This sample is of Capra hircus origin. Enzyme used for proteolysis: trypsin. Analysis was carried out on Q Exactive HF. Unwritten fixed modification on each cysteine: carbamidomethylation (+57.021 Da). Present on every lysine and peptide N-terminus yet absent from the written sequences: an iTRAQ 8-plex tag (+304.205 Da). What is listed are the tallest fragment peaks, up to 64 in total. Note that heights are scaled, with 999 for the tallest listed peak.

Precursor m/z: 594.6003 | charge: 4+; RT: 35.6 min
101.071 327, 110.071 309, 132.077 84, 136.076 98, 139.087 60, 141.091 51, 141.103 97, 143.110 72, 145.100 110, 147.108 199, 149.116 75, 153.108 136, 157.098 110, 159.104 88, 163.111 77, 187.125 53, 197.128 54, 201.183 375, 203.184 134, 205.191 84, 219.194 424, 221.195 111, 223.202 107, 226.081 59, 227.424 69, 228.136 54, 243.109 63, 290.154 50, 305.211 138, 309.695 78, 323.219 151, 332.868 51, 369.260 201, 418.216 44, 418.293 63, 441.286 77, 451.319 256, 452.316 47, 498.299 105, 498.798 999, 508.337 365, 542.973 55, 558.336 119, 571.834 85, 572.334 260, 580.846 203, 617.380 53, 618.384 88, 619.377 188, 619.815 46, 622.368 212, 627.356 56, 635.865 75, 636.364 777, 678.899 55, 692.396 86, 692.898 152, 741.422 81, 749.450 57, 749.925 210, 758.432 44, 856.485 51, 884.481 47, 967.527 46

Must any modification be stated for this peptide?
Negative.

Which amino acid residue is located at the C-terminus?
Lysine, symbol K.

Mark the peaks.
{"immonium Q": 101.07, "intact tag": 305.21, "b_1^2": 369.26, "b_3^2": 441.29, "y_1": 451.32, "b_4^2": 498.80, "y_2": 508.34, "b_5^2": 572.33, "y_3-H2O": 618.38, "y_3-NH3": 619.38, "b_6-H2O^2": 627.36, "b_6^2": 636.36, "b_7^2": 692.90, "b_8-NH3^2": 741.42, "b_8^2": 749.93}

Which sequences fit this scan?
KGSDFQLNQLQGK
How sure: 0.99

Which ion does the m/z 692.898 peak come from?
m/z 692.898, ion b_7^2, the first 7 residues (KGSDFQL), charge 2+.

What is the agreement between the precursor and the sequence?
m/z (calc) = 594.6007; error = -0.7 ppm.

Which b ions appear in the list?
b1, b3, b4, b5, b6, b7 and b8.

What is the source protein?
Transferrin-like domain-containing protein (LOC102172488, A0A452EW27), residues 122 to 134.